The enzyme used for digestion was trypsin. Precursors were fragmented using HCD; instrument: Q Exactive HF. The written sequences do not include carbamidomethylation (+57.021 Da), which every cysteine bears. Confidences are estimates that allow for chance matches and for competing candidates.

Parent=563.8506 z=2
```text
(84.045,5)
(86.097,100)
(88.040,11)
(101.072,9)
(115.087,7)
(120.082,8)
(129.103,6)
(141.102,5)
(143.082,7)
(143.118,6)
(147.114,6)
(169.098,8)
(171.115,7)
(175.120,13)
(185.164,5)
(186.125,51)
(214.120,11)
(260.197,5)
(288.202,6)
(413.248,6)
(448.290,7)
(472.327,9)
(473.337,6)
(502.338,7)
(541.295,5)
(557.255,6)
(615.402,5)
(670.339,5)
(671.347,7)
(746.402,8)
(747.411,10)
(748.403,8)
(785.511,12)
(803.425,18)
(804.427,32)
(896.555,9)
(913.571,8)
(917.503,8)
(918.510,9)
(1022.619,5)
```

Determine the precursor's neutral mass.
In daltons, 1125.687, from (m/z − 1.00728) × 2.

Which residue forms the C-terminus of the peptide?
K (lysine).

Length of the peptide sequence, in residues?
10 residues in total.

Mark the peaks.
147.114,y1
260.197,y2
615.402,y5
785.511,y7
913.571,y8
214.120,b2
129.103,y1-H2O
896.555,y8-NH3
448.290,y8-H2O++
186.125,a2
84.045,imm E-H2O
86.097,imm L/I
101.072,imm Q

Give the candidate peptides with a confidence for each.
NVQGIIEILK - 99%

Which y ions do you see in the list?
y1, y2, y5, y7 and y8.

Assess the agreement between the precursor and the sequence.
That is an error of +9.7 ppm, since the calculated m/z is 563.8452.